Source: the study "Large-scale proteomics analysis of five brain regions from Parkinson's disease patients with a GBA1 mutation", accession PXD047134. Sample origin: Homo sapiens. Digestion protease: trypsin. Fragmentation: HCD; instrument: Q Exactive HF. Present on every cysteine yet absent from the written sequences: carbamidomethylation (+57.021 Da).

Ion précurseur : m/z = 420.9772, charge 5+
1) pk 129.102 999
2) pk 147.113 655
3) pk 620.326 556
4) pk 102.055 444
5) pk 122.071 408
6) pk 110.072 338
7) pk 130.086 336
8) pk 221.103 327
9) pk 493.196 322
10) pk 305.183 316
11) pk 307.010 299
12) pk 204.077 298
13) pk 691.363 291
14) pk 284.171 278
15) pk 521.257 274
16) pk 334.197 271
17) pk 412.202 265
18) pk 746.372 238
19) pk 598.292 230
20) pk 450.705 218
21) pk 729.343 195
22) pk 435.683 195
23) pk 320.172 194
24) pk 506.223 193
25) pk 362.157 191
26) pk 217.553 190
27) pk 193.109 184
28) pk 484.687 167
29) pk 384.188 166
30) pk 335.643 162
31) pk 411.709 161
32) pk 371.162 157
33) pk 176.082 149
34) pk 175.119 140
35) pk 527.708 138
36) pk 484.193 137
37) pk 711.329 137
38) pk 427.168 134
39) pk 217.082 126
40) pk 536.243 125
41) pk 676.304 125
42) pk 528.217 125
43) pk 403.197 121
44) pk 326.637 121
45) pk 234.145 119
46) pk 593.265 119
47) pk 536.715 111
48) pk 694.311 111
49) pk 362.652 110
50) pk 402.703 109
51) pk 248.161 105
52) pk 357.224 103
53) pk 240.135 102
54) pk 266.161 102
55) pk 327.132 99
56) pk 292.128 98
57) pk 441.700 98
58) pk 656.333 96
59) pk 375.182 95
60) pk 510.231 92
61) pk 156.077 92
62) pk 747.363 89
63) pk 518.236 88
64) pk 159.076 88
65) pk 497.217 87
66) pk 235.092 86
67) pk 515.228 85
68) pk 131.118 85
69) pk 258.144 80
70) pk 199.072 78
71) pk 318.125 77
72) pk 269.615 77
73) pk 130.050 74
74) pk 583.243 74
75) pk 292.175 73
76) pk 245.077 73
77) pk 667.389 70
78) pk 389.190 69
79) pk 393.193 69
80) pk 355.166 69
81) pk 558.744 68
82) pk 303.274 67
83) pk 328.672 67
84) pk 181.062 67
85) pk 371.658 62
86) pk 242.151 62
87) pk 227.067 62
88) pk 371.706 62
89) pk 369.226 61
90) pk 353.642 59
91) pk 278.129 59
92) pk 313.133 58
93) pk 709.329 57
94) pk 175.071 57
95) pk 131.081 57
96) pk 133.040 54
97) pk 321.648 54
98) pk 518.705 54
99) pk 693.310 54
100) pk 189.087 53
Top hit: KDDSHSAEDSEDEKEDHK
Estimated confidence: almost certain
Precursor mass error: -0.9 ppm
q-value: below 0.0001
Protein match: Nuclear ubiquitous casein and cyclin-dependent kinase substrate 1 (NUCKS1, Q9H1E3)
Taxon: Homo sapiens
Precursor neutral mass: 2099.850 Da
Order not fixed by the main ion series: K1-H5, K14-D16
Annotation: 147.113 [y1]; 284.171 [y2]; 656.333 [y5]; 328.672 [y5++]; 393.193 [y6++]; 450.705 [y7++]; 515.228 [y8++]; 558.744 [y9++]; 583.243 [b5]; 292.128 [b5++]; 335.643 [b6++]; 371.162 [b7++]; 435.683 [b8++]; 493.196 [b9++]; 536.715 [b10++]; 129.102 [y1-H2O]; 130.086 [y1-NH3]; 266.161 [y2-H2O]; 510.231 [y4-H2O]; 384.188 [y6-H2O++]; 441.700 [y7-H2O++]; 506.223 [y8-H2O++]; 326.637 [b6-H2O++]; 327.132 [b6-NH3++]; 362.157 [b7-H2O++]; 362.652 [b7-NH3++]; 427.168 [b8-NH3++]; 484.193 [b9-H2O++]; 484.687 [b9-NH3++]; 527.708 [b10-H2O++]; 102.055 [imm(E)]; 110.072 [imm(H)]